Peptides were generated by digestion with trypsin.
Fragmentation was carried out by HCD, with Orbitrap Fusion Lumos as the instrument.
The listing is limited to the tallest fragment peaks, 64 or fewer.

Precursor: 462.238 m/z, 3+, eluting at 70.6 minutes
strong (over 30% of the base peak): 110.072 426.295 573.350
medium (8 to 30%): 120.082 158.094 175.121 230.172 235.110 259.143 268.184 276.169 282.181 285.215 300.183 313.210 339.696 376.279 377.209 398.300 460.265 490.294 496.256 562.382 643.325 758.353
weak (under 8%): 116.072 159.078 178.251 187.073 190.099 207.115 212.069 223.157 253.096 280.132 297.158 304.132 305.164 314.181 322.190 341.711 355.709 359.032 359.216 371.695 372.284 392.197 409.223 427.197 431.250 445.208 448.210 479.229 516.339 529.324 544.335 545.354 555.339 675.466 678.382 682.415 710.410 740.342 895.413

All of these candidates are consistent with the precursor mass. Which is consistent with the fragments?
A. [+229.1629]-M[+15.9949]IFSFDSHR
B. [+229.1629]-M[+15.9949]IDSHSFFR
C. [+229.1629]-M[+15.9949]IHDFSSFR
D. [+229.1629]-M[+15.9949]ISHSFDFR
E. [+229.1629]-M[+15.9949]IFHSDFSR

Option C.

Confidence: near certain
Peak annotations:
* 110.072 = imm(H)
* 120.082 = imm(F)
* 158.094 = y(1)-NH3
* 175.121 = y(1)
* 207.115 = internal-FS-CO
* 230.172 = cleaved tag
* 235.110 = internal-FS
* 253.096 = internal-HD
* 305.164 = y(2)-NH3
* 314.181 = b(3)^2
* 322.190 = y(2)
* 371.695 = b(4)^2
* 377.209 = b(1)
* 392.197 = y(3)-NH3
* 409.223 = y(3)
* 426.295 = b(2)-CH4SO
* 448.210 = y(7)^2
* 479.229 = y(4)-NH3
* 490.294 = b(2)
* 496.256 = y(4)
* 643.325 = y(5)
* 678.382 = b(4)-CH4SO
* 740.342 = y(6)-H2O
* 758.353 = y(6)
* 895.413 = y(7)
Further peaks fit a co-eluting peptide: [+229.1629]-ETLHIVSK[+229.1629], charge 3, m/z 462.29; its peaks: y(1) 376.279, b(2) 460.265, y(3) 562.382, b(3) 573.350, y(4) 675.466, b(4) 710.410